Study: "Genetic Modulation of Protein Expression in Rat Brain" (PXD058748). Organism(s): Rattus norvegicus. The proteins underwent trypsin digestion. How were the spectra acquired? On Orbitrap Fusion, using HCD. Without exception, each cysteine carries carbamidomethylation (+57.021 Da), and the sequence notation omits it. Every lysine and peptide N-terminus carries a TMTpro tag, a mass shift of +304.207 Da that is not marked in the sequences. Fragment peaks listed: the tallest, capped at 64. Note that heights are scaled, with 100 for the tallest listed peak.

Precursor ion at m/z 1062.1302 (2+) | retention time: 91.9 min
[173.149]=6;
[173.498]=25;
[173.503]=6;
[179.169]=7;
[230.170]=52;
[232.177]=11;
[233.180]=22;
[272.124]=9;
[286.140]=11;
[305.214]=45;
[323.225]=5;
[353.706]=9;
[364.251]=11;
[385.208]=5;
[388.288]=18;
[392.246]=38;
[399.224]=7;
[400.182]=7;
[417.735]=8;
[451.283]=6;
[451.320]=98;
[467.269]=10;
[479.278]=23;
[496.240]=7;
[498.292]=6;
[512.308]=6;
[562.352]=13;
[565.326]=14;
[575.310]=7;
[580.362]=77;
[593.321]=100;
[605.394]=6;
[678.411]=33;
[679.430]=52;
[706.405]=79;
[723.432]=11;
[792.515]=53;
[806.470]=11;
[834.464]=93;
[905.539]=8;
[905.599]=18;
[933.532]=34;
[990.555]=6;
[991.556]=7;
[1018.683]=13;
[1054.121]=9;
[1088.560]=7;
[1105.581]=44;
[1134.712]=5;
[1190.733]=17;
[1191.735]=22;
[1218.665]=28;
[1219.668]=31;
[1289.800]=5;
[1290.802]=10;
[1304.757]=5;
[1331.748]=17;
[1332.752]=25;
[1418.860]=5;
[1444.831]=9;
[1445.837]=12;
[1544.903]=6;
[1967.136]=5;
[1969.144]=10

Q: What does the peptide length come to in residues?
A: Residues: 14.

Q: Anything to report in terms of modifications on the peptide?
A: No reportable modification.

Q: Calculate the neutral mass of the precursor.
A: Mass (neutral) 2122.246 Da, computed as (m/z − 1.00728) × 2.

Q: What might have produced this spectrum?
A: SSNIQVGDLILVEK
Certainty: 0.99
Other candidates: none close

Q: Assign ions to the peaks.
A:
ion	m/z
internal VGD	272.124
internal GDL	286.140
cleaved tag	305.214
a1	364.251
internal VGDL	385.208
b1	392.246
internal GDLI	399.224
internal QVGD	400.182
a2	451.283
y1	451.320
b2	479.278
y2-H2O	562.352
a3	565.326
b3-H2O	575.310
y2	580.362
b3	593.321
a4	678.411
y3	679.430
b4	706.405
y4	792.515
a5	806.470
b5	834.464
a6	905.539
y5	905.599
b6	933.532
b7	990.555
y6	1018.683
b8-NH3	1088.560
b8	1105.581
y8	1190.733
y8 M+1	1191.735
b9	1218.665
b9 M+1	1219.668
y9	1289.800
b10	1331.748
b10 M+1	1332.752
b11	1444.831
b11 M+1	1445.837

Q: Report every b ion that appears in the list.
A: b1, b2, b3, b4, b5, b6, b7, b8, b9, b10 and b11.